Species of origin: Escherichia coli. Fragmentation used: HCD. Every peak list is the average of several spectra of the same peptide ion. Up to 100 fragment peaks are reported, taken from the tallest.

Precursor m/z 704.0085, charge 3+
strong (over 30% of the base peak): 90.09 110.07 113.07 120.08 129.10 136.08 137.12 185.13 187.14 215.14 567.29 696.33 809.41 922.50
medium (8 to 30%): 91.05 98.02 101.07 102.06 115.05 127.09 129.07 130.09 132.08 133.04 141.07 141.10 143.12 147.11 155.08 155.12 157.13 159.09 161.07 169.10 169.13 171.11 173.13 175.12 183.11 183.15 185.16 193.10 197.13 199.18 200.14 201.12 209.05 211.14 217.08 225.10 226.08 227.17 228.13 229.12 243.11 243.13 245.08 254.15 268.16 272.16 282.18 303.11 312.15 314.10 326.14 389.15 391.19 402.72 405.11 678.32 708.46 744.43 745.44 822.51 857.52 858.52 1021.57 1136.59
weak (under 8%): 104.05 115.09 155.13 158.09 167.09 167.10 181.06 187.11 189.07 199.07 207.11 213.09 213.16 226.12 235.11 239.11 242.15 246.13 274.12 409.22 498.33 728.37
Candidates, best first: {"NQTLDEC(+57.02)LDVIIESAHSR(+10.01)": "99%"}
Modified residues: carbamidomethylation on C7 and a heavy SILAC label on R18 | Elemental formula: C80[13C]6H142N22[15N]4O33S | Share of listed intensity explained: 31% | Source protein: Magnesium and cobalt efflux protein CorC (corC, P0AE78) | Residues: 85-102 | Taxon: Escherichia coli | Order not fixed by the main ion series: N1-Q2, T3-L8, D9-V10, S14-A15
What each peak is:
ion	m/z
immonium H	110.07
y7	809.41
y1	185.13
y5	567.29
y6	696.33
y8	922.50
b2-NH3	226.08
immonium Q	101.07
b2	243.11
y2-H2O	254.15
y2	272.16
immonium E	102.06
int C(+57.02)LD	389.15
y10	1136.59
immonium C(cam)	133.04
int DEC(+57.02)	405.11
b3-H2O	326.14
b2-H2O	225.10
y6-H2O	678.32
y3	409.22